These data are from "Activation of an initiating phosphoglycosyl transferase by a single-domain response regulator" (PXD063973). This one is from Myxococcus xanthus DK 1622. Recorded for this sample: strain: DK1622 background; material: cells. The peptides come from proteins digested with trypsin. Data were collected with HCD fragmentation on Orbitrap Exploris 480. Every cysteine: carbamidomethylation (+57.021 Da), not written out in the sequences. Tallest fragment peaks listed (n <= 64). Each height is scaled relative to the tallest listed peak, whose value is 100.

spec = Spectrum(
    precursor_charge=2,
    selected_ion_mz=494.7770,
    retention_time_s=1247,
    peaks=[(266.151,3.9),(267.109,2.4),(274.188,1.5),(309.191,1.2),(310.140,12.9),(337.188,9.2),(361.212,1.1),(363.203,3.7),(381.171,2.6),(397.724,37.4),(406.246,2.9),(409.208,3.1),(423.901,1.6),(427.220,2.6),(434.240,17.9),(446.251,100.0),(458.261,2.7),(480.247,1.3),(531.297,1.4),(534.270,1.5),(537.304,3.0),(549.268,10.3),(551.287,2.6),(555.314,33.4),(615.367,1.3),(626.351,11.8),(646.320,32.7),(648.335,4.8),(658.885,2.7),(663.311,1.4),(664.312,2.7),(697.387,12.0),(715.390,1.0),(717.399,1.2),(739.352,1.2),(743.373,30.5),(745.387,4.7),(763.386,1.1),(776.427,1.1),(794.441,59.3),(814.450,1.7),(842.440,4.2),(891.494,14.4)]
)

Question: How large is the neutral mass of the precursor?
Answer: 987.539 Da, the result of (m/z minus 1.00728) times 2.

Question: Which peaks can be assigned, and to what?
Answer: y3 at 361.212; y4 at 458.261; y5 at 555.314; y6 at 626.351; y7 at 697.387; y8 at 794.441; y8 2+ at 397.724; y9 at 891.494; y9 2+ at 446.251; b4 at 363.203; b5 at 434.240; b6 at 531.297; b8 at 743.373; b9 at 842.440; y5-H2O at 537.304; y8-H2O at 776.427; a5 at 406.246; a9 at 814.450; internal-PPA at 266.151; internal-PPD at 310.140; internal-PPAA at 337.188; internal-PPDV at 409.208; internal-PAAPPD at 549.268

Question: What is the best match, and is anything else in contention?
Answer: PPPAAPPDVK
Chance of being right: 99%

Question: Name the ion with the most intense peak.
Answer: The signal at m/z 446.251 is annotated y9 2+: the last 9 residues (PPAAPPDVK), charge 2+.